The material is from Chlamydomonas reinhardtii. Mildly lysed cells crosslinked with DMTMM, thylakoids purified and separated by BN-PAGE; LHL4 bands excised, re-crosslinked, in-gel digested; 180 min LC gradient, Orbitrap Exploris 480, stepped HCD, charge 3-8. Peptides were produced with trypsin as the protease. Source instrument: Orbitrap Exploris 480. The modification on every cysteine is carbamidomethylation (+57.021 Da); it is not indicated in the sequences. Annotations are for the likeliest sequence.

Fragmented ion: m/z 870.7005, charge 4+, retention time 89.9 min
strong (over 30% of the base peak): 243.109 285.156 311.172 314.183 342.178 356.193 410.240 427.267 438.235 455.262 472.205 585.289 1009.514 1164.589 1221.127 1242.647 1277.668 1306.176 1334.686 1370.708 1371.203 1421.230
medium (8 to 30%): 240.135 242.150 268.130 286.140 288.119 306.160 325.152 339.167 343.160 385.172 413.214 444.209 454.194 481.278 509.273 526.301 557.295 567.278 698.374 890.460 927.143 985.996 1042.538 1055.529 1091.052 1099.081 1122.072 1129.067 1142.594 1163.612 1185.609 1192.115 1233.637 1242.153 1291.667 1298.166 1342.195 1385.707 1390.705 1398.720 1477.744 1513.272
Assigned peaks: y2 306.160, y20^2+ 1122.072, y24^2+ 1306.176, y25^2+ 1334.686, y26^2+ 1398.720, y28^2+ 1477.744, y29^2+ 1513.272, b3 242.150, b4 356.193, b5 455.262, b6 526.301, b4-NH3 339.167, b5-NH3 438.235, b6-NH3 509.273, a5 427.267, int. GAN 243.109, int. SPT-H2O 268.130, int. ANV 285.156, int. SPT 286.140, int. TGE 288.119, int. GANV 342.178, int. SPTG 343.160, int. PTGE 385.172
Ranking:
* LGANVASAQGPTGLGKYLMRSPTGEIIFGGETMR (90%)
Mods: none
Calculated mass: 3478.7701 Da
Error: +0.8 ppm
Explained intensity: 40%
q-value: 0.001
From protein: Photosystem II CP43 reaction center protein (psbC, P10898)
Position in protein: 312-345